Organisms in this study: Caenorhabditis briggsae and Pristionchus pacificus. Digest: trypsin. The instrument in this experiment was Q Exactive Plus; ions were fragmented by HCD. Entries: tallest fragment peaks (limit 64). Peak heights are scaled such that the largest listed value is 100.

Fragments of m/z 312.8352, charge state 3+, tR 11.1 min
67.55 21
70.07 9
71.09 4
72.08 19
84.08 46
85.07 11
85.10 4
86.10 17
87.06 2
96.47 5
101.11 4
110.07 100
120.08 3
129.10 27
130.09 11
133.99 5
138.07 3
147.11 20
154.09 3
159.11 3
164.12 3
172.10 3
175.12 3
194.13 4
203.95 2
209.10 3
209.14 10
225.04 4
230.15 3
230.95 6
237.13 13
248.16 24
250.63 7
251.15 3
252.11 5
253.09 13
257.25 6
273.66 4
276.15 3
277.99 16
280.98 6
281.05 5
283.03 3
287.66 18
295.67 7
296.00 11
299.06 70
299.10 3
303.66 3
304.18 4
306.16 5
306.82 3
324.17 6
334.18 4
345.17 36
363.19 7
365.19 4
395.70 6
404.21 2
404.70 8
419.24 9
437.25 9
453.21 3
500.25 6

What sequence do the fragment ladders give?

In neutral form, the 3+ precursor at m/z 312.8352 has a mass of 935.484 Da.

y ladder, read from the C-terminal end, beginning with water plus a proton (19.018):
y1 147.11: +128.09 = K
y2 248.16: +101.05 = T
y3 363.19: +115.03 = D
y4 500.25: +137.06 = H
From the final y ion to the whole peptide (MH+): 436.24 = unidentified residues

b ladder, starting at 1.007 for a proton, read from the N-terminus:
b2 237.13: +236.12 = a gap that could be H + V
b3 324.17: +87.04 = S
b4 437.25: +113.08 = L/I

Partial sequence: (236.12 Da)SLHDTK. L = Leu or Ile.

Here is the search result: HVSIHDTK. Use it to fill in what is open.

236.12 Da is HV, whose residues add up to 236.127.
Total: 935.482 Da calculated, 935.484 Da from the precursor.

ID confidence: confident
Peak labels: 147.11 y1, 248.16 y2, 363.19 y3, 500.25 y4, 250.63 y4++, 237.13 b2, 324.17 b3, 437.25 b4, 287.66 b5++, 345.17 b6++, 395.70 b7++, 129.10 y1-H2O, 130.09 y1-NH3, 230.15 y2-H2O, 306.16 b3-H2O, 419.24 b4-H2O, 209.14 a2, 251.15 int. IH, 253.09 int. HD, 453.21 int. SIHD, 72.08 immonium V, 84.08 immonium K-NH3, 86.10 immonium L/I, 101.11 immonium K, 110.07 immonium H